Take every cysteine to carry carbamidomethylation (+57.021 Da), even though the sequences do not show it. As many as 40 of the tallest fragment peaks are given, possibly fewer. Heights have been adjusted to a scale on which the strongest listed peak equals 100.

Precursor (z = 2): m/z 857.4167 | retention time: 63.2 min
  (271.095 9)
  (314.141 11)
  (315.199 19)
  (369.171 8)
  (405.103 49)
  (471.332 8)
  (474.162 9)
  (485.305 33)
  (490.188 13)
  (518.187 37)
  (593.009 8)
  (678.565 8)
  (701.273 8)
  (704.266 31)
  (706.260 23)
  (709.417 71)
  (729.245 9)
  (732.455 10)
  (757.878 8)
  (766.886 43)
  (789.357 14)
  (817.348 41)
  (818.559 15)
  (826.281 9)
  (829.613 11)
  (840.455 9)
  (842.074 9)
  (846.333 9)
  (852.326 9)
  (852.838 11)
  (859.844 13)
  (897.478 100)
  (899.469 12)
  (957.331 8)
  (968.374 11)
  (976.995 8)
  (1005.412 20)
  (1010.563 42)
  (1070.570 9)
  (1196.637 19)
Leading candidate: CEDIWLGMPSPIPAK
Chance of being right: 99%
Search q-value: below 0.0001; Observed mass: 1712.819 Da
Matched peaks:
- y3, 315.199
- y7, 709.417
- y8, 840.455
- y9, 897.478
- y10, 1010.563
- y11, 1196.637
- b3, 405.103
- b4, 518.187
- b5, 704.266
- b6, 817.348
- b8, 1005.412
- a6, 789.357

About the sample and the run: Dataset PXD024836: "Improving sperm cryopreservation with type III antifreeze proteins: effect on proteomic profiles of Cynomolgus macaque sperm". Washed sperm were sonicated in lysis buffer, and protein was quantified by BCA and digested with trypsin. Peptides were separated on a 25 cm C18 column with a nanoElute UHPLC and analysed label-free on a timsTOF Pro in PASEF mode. Experimental condition: organism: Macaca fascicularis; material: sperm. Proteins were digested with trypsin. Analysis was carried out on timsTOF Pro.